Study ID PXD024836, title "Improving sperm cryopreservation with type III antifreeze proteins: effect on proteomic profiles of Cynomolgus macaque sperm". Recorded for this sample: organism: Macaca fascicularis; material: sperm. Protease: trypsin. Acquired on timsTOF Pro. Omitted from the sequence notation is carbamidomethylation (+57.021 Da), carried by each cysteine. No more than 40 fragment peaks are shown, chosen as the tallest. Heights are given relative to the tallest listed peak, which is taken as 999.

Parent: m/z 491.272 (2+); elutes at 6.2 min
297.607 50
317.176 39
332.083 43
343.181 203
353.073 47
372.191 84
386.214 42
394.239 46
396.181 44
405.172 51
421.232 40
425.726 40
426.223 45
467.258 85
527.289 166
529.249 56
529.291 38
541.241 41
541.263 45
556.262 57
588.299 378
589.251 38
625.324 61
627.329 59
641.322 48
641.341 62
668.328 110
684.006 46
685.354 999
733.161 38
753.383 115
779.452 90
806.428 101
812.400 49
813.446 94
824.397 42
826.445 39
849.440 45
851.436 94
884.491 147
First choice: PAKPPSTQR
Est. probability: 99%
Molecular formula: C42H72N14O13
Explained intensity: 52%
Backbone bonds with an ion: 4 of 8
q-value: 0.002
Peptide ends: one end was not made by the enzyme
Marked peaks: 343.181 y6++, 386.214 y3-H2O+, 394.239 b4+, 588.299 y5+, 668.328 y6-NH3+, 685.354 y6+, 813.446 y7+, 884.491 y8+